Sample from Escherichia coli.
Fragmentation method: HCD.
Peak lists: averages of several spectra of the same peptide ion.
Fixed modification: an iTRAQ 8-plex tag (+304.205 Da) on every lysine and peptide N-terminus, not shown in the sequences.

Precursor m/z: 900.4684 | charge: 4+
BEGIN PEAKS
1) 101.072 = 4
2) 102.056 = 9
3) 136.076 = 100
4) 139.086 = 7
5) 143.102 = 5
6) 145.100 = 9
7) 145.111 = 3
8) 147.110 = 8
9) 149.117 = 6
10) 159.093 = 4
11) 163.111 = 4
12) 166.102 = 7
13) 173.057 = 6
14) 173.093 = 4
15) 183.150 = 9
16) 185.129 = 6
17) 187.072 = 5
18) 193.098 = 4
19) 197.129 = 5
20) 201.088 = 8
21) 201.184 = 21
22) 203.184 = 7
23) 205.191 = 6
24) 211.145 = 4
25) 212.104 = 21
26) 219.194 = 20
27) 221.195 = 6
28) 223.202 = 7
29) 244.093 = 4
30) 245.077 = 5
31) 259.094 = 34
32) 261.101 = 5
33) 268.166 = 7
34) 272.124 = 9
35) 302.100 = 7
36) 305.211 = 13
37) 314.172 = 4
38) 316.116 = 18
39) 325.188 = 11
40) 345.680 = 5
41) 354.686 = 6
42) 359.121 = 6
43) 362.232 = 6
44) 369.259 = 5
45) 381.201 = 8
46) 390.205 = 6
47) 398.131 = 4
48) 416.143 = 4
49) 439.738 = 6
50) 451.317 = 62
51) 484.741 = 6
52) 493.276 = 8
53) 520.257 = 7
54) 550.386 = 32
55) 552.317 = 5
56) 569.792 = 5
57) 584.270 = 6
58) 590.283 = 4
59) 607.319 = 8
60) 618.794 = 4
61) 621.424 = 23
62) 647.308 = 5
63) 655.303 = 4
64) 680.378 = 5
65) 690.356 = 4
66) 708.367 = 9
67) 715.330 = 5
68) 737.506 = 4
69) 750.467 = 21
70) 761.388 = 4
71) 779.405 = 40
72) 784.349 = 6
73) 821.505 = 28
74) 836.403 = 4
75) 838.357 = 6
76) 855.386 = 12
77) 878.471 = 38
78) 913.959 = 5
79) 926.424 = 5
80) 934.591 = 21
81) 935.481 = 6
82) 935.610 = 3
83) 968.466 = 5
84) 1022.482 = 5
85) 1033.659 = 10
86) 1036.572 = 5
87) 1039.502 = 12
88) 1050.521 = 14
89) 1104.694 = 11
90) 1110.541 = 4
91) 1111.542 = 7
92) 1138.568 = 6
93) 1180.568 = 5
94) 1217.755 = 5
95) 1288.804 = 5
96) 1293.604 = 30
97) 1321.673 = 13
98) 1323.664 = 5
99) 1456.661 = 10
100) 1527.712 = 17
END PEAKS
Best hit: GMNTAVGDEGGYAPNLGSN[+0.9840]AEALAVIAEAVK
Est. probability: 60%
Not ruled out: GMNTAVGDEGGYAPN[+0.9840]LGSNAEALAVIAEAVK (prob. 40%)
Same sequence; the site is what is uncertain.
Protein's organism: Escherichia coli
Fragment matches (first sequence): Imm-E (102.06), Imm-Y (136.08), int(TA-CO) (145.10), int(GD) (173.06), int(TA) (173.09), int(AL) (185.13), int(EG) (187.07), int(AE) (201.09), int(PN) (212.10), int(EGG) (244.09), int(DE) (245.08), int(VGD) (272.12), int(GDE) (302.10), cleaved tag (305.21), int(EAL) (314.17), int(N[+0.9840]AE) (316.12), int(PNL) (325.19), int(GDEG) (359.12), b1 (362.23), y1 (451.32), b2 (493.28), y2 (550.39), int(PNLGSN[+0.9840]) (584.27), b3-NH3 (590.28), b3 (607.32), y3 (621.42), a4 (680.38), b4-H2O (690.36), b4 (708.37), y4 (750.47), b5-H2O (761.39), b5 (779.41), y5 (821.51), b6 (878.47), y6 (934.59), b7 (935.48), y6 13C (935.61), y7 (1033.66), y18^2 (1036.57), b8 (1050.52), y8 (1104.69), y10 (1288.80), b11 (1293.60), y24-H2O^2 (1323.66), b12 (1456.66), b13 (1527.71)